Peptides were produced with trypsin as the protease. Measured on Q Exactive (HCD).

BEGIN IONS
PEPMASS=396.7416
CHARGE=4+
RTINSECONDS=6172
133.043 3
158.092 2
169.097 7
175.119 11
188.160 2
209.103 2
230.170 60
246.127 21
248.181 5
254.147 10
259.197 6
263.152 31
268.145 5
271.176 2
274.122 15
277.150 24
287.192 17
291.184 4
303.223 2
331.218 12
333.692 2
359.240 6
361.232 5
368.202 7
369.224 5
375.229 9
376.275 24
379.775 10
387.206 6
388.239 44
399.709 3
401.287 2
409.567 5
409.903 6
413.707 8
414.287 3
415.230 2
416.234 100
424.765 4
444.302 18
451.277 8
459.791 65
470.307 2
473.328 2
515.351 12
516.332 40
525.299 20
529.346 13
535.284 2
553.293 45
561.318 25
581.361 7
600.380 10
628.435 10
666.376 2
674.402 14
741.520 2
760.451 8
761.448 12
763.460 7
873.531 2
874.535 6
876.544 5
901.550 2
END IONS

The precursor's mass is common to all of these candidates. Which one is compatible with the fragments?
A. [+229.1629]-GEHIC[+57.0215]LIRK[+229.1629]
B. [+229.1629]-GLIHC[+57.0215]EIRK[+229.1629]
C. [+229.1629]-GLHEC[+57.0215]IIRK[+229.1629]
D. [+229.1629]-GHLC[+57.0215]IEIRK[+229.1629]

[+229.1629]-GEHIC[+57.0215]LIRK[+229.1629], listed as A. Matched b and y fragment ions: 11 for A, 2 for B, 7 for C and 3 for D.

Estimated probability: 99%
What each peak is:
  416.234 b2+
  459.791 y5++
  230.170 cleaved tag
  553.293 b3+
  388.239 a2+
  516.332 y6++
  277.150 b3++
  376.275 y1+
  246.127 int IC[+57.0215]-CO
  525.299 a3+
  287.192 b1+
  274.122 int IC[+57.0215]
  515.351 y2-NH3+
  628.435 y3-NH3+
  379.775 y4++
  413.707 b5++
  451.277 y5-NH3++
  259.197 a1+
  387.206 int IC[+57.0215]L
  268.145 b3-H2O++
  133.043 C(cam) immonium
  901.550 y5-NH3+
  741.520 y4-NH3+
  535.284 b3-H2O+
  666.376 b4+
  333.692 b4++